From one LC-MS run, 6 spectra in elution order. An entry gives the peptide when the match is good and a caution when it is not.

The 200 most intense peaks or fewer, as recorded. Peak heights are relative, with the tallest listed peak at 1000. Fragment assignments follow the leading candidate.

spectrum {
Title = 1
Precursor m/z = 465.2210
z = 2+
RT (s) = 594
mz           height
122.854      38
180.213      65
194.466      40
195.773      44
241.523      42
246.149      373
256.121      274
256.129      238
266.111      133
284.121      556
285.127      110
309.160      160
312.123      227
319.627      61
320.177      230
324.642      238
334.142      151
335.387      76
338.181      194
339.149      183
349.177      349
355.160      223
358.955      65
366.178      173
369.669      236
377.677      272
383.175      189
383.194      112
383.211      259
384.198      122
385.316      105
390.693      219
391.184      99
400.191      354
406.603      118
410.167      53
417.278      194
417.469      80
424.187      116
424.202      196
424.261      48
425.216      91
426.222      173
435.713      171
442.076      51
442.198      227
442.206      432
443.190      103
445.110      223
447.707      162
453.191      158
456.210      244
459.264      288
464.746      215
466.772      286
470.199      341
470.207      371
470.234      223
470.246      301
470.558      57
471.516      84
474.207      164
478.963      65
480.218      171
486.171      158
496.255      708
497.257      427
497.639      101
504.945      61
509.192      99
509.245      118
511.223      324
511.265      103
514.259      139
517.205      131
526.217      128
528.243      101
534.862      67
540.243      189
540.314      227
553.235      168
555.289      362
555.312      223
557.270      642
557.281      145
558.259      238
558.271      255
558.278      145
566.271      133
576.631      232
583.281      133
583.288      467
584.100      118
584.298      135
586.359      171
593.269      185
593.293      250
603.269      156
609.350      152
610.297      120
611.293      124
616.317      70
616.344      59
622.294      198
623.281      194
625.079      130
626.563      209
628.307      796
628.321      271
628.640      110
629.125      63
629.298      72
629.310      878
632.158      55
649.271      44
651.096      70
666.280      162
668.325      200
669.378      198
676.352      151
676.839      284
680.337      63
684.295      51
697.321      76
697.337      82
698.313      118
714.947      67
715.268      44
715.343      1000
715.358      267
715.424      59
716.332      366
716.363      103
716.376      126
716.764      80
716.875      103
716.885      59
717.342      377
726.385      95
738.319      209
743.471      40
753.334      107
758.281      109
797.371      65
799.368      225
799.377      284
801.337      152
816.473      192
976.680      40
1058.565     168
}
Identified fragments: y7 at 715.343, y6 at 628.307, y5 at 557.270, b3-H2O at 284.121, y2 at 246.149, y8-NH3(2+) at 400.191, y3 at 383.211, y5 M+1 at 558.271, prec-H2O(2+) at 456.210, b5-H2O at 442.198, y8-NH3 at 799.368, b4-H2O at 355.160, y4 at 470.234, y5-NH3 at 540.243, y3-NH3 at 366.178, b7-H2O at 666.280, y6-NH3 at 611.293, y6-H2O at 610.297, y7-NH3 at 698.313, b3-H2O M+1 at 285.127, internal-SSHL at 425.216, y7-H2O at 697.337, b8 at 797.371, b7 at 684.295
Potential peptides:
1) [Acetyl]-ATSASSHLN	99%

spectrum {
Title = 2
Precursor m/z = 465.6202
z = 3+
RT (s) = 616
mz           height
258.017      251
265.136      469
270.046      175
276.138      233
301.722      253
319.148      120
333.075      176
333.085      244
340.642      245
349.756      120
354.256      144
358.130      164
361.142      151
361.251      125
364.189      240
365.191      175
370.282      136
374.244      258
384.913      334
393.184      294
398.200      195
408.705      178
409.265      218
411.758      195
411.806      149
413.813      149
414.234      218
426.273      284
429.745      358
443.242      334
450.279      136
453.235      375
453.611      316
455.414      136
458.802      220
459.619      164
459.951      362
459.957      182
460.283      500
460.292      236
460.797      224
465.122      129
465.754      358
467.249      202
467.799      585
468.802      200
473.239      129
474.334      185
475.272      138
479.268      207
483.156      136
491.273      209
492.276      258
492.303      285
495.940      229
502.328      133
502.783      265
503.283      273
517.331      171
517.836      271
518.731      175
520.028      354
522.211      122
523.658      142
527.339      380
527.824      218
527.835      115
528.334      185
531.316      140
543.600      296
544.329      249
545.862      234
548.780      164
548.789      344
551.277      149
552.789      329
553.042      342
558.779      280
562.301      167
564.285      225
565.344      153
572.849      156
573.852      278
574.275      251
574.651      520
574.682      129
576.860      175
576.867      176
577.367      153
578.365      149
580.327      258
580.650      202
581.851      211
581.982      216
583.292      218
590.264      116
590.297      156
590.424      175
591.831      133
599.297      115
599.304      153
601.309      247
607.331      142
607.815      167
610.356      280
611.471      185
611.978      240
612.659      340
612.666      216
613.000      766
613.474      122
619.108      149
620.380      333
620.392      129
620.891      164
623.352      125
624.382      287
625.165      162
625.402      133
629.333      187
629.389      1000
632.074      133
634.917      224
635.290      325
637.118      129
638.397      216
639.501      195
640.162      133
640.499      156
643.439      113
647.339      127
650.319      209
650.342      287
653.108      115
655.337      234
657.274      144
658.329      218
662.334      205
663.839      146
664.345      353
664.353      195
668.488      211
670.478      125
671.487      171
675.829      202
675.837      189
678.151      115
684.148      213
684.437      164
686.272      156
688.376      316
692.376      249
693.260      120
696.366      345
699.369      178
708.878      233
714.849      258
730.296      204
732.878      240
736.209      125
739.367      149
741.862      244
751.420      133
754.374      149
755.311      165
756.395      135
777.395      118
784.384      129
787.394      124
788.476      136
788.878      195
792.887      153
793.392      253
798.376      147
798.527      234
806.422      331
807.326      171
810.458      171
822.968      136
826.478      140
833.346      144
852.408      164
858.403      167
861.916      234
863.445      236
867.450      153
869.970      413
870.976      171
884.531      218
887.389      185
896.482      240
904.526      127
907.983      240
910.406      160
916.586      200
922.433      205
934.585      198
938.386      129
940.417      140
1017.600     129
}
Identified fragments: -
Potential peptides: unknown

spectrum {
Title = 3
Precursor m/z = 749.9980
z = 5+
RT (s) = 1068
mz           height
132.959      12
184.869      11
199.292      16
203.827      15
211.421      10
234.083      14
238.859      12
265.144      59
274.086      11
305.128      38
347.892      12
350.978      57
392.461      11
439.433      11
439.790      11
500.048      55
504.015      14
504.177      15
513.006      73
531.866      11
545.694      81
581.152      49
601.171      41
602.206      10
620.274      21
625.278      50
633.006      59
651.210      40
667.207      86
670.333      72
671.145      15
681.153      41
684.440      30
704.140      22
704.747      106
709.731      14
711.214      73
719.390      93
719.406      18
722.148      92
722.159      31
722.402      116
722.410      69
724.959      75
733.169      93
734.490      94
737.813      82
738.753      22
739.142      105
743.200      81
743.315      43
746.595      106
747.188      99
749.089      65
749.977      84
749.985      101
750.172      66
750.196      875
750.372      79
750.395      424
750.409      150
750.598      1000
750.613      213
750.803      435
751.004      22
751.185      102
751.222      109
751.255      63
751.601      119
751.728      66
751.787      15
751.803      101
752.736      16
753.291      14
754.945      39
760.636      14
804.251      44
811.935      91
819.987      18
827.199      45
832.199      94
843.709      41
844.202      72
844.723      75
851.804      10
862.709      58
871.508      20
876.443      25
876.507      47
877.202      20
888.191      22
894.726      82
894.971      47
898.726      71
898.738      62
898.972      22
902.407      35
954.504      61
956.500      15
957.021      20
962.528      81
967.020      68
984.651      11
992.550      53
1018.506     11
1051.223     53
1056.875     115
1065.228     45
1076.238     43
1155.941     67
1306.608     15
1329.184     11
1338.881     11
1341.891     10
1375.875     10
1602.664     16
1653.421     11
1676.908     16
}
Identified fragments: -
Potential peptides: none found

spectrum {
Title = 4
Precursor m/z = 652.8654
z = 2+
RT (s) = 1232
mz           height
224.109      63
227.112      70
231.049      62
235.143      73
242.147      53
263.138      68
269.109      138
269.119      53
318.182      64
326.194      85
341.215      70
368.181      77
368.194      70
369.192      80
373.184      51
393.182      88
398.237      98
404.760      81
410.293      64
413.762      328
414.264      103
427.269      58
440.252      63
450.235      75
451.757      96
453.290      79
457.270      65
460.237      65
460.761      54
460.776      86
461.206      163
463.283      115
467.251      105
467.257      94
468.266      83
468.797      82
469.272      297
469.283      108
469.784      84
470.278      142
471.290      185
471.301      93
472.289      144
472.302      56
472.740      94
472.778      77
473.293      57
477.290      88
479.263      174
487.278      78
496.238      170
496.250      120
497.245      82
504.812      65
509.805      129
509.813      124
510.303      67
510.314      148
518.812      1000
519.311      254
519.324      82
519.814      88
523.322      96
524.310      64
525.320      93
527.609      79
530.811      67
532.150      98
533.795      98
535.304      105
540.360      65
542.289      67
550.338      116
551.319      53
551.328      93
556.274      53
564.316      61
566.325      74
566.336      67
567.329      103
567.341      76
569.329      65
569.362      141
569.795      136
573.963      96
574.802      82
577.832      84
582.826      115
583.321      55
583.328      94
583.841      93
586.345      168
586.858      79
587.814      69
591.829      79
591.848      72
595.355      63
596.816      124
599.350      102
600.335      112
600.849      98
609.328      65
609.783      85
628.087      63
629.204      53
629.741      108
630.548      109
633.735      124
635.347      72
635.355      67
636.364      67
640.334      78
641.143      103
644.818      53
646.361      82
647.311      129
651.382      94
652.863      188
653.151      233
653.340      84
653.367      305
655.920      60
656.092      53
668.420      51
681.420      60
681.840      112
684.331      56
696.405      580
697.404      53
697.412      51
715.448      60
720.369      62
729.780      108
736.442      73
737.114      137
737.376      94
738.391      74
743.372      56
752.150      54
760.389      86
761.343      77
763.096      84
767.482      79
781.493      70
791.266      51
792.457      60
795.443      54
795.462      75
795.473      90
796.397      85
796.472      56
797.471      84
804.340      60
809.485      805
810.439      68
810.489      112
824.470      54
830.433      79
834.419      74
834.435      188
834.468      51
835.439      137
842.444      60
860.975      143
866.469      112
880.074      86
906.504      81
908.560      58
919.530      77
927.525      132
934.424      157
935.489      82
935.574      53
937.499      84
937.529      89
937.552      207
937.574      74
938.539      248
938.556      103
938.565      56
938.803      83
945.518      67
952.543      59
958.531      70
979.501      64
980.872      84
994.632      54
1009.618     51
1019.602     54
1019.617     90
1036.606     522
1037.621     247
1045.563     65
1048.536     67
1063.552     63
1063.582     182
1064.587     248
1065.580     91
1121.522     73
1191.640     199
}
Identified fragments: b9(2+) at 518.812, b7 at 809.485, b6 at 696.405, b9 at 1036.606, b8(2+) at 469.272, b9(2+) M+1 at 519.311, b8 at 937.552, y10 at 1191.640, y7 at 834.435, prec(2+) at 652.863, b4 at 471.290, y9 at 1063.582, y4 at 496.238, y2 at 269.109, y7 M+1 at 835.439, b9-H2O(2+) at 509.805, b5-H2O at 550.338, b10(2+) at 600.335, b7 M+1 at 810.489, b8 M+1 at 938.556, internal-PQIQ at 467.257, y6 at 737.376, b5-NH3 at 551.328, b9(2+) M+2 at 519.814, y8 at 935.489, y4 M+1 at 497.245, b4-H2O at 453.290, b10-NH3(2+) at 591.829, b8-H2O at 919.530, y3 at 368.181, internal-PQIQV at 566.325, internal-IQV at 341.215, a7 at 781.493, y10-NH3(2+) at 587.814, b9-H2O(2+) M+1 at 510.303, y9-H2O at 1045.563, y5 at 609.328, internal-TPQI at 440.252, b7-NH3 at 792.457, b8-NH3(2+) at 460.761, b9-NH3 at 1019.602, b6 M+1 at 697.404, b2 at 242.147, b6 M+1 at 697.412
Potential peptides:
1) IQKTPQIQVYS	90%

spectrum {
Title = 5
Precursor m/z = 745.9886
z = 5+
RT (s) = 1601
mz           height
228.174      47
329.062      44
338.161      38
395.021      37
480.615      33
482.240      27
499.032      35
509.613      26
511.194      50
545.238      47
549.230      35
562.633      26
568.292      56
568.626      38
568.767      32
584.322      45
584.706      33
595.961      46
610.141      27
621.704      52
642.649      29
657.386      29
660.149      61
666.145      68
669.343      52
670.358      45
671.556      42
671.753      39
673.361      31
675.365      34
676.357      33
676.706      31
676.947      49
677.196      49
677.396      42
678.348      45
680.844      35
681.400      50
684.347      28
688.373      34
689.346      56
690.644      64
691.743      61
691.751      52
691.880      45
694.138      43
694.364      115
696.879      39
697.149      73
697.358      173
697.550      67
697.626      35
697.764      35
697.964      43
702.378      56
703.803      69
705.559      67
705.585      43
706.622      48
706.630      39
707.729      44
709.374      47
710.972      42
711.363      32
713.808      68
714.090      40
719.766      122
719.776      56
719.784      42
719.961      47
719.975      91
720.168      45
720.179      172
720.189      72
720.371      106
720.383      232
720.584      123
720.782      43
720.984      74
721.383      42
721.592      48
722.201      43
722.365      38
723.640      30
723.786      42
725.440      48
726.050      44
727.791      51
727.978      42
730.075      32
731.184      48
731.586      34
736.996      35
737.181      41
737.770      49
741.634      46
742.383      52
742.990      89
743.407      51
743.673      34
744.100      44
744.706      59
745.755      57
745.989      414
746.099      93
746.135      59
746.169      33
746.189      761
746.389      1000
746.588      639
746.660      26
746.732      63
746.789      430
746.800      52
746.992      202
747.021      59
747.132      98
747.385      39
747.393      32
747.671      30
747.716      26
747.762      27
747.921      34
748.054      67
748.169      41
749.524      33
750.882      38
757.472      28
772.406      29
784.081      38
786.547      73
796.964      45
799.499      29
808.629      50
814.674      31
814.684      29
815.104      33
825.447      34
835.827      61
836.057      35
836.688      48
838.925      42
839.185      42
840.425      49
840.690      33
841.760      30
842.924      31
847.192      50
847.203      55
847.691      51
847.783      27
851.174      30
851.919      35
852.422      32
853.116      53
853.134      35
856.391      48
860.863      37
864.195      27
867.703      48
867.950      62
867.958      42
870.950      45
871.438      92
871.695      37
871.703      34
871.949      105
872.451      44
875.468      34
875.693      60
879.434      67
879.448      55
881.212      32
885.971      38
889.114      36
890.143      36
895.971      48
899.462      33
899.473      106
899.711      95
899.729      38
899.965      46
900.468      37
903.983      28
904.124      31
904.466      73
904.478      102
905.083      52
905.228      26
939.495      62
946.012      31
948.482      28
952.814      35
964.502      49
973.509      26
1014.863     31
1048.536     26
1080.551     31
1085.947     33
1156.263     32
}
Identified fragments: -
Potential peptides: unassigned

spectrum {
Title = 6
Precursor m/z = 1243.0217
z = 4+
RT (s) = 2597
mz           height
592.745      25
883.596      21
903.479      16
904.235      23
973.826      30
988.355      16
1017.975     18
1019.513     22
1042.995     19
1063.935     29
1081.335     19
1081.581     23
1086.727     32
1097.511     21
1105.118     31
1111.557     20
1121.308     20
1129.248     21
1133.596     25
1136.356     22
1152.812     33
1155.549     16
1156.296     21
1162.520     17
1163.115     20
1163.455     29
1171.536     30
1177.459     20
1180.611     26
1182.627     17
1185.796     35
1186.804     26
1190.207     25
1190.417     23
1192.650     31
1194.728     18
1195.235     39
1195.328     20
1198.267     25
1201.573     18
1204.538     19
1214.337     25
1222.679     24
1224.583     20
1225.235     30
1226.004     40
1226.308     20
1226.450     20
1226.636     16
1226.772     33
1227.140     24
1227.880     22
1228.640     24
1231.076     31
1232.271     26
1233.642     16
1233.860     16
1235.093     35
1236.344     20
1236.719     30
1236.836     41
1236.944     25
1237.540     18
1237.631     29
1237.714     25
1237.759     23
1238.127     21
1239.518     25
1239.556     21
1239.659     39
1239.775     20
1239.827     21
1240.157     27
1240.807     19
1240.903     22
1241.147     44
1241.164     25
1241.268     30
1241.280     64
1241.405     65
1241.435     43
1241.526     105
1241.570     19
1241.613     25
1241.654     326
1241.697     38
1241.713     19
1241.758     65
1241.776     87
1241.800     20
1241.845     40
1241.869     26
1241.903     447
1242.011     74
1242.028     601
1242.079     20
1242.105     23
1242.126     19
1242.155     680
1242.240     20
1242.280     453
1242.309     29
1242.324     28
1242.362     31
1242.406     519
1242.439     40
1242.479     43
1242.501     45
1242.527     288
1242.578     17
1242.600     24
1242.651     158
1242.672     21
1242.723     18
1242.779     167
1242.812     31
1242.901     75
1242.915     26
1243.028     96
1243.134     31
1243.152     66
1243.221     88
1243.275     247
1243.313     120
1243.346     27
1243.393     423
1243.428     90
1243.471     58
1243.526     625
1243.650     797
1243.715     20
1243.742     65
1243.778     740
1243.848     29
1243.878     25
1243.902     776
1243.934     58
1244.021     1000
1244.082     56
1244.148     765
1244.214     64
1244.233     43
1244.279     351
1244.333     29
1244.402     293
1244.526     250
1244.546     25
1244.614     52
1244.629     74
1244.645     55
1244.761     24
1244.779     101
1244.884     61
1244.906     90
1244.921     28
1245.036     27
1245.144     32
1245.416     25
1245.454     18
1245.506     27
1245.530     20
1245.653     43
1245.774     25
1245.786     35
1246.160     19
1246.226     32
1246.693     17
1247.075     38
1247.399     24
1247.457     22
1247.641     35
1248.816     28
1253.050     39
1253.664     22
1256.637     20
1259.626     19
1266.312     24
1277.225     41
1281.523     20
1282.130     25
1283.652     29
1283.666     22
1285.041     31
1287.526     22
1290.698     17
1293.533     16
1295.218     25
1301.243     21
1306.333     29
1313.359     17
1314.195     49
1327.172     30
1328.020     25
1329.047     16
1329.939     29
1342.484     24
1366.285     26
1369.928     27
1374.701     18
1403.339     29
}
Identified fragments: -
Potential peptides: unassigned

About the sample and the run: Biological source: Mus musculus. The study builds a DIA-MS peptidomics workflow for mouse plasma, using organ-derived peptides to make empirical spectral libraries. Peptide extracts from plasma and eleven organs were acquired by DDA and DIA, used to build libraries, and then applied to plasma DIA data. Sample details: material: liver; extract: endogenous peptide extract. There was no protease digestion in this experiment. Mass spectrometer used: timsTOF HT.